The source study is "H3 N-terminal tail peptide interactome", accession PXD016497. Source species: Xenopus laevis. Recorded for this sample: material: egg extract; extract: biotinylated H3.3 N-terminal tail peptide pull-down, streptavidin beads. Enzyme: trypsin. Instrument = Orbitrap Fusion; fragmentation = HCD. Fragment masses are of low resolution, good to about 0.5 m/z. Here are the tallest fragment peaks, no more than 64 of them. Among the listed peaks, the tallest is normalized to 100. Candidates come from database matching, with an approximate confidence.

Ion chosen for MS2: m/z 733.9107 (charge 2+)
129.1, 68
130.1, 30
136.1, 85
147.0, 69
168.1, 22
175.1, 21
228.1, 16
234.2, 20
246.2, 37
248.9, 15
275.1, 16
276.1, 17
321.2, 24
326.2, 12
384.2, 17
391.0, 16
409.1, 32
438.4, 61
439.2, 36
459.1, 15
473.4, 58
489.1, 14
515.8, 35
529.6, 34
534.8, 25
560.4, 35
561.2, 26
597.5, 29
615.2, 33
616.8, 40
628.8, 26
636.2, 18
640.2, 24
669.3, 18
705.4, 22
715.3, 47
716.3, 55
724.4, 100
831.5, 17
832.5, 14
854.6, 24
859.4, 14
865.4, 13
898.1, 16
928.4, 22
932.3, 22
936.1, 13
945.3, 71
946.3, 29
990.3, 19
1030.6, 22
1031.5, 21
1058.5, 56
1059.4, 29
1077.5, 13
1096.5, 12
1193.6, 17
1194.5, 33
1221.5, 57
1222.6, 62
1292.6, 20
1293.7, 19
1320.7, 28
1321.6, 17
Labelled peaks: 147.0 y1 +K, 246.2 y2 +V, 409.1 y3 +Y, 636.2 y5 +NL, 384.2 b3 +INR, 831.5 b7, 945.3 b8 +N, 473.4 b8++, 1058.5 b9 +L, 1221.5 b10 +Y, 1320.7 b11 +V, 129.1 y1-H2O, 391.0 y3-H2O, 928.4 b8-NH3, 228.1 b2 or y2-H2O, 136.1 Y immonium, 946.3 b8 isotope, 1059.4 b9 isotope, 1321.6 b11 isotope
Call: INRYQGVNLYVK
Certainty: almost certain, 99%
Next best: none close
Modifications: none
Chemical formula: C67H107N19O18
Precursor error: +1.8 ppm
Explained intensity: 38%
Backbone bonds with an ion: 6 of 11